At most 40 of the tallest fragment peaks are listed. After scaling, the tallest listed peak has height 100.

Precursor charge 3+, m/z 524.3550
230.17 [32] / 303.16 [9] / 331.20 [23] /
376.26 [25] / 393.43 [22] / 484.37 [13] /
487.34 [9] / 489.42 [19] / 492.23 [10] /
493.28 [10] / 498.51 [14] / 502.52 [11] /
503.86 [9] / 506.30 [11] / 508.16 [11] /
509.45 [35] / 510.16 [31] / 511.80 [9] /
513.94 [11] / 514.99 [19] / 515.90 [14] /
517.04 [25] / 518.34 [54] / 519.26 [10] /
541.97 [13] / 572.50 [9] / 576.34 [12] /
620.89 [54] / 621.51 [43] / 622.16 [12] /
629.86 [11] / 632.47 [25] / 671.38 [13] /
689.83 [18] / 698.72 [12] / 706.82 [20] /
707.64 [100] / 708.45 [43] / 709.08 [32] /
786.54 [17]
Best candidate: [TMT6plex]-TPK[TMT6plex]PLSLK[TMT6plex]
Certainty: 99%
Calculated mass: 1570.0426 Da | Precursor error: +0.3 ppm | Explained intensity: 31% | Bond coverage: 6 of 7 | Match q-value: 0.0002 | Protein match: Rho GTPase-activating protein 29 (ARHGAP29, Q52LW3) | Protein positions: 991-998 | Taxon: Homo sapiens
Fragment assignments:
230.17 [32] <unknown> / 303.16 [9] <a1> / 331.20 [23] <b1> /
376.26 [25] <y1> / 393.43 [22] <b3++> / 484.37 [13] <unknown> /
487.34 [9] <unknown> / 489.42 [19] <y2> / 492.23 [10] <unknown> /
493.28 [10] <unknown> / 498.51 [14] <b5++> / 502.52 [11] <unknown> /
503.86 [9] <unknown> / 506.30 [11] <unknown> / 508.16 [11] <unknown> /
509.45 [35] <unknown> / 510.16 [31] <unknown> / 511.80 [9] <unknown> /
513.94 [11] <unknown> / 514.99 [19] <unknown> / 515.90 [14] <unknown> /
517.04 [25] <unknown> / 518.34 [54] <p-H2O+++> / 519.26 [10] <unknown> /
541.97 [13] <b6++> / 572.50 [9] <y6++> / 576.34 [12] <y3> /
620.89 [54] <y7++> / 621.51 [43] <unknown> / 622.16 [12] <unknown> /
629.86 [11] <unknown> / 632.47 [25] <unknown> / 671.38 [13] <unknown> /
689.83 [18] <unknown> / 698.72 [12] <unknown> / 706.82 [20] <unknown> /
707.64 [100] <unknown> / 708.45 [43] <unknown> / 709.08 [32] <unknown> /
786.54 [17] <y5>

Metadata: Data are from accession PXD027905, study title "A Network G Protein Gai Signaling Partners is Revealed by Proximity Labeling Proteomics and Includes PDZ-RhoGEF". Sample: Homo sapiens. Digested with trypsin. Tandem mass spectra were obtained on Orbitrap Fusion by means of CID fragmentation. Fragment m/z values are accurate only to about 0.5.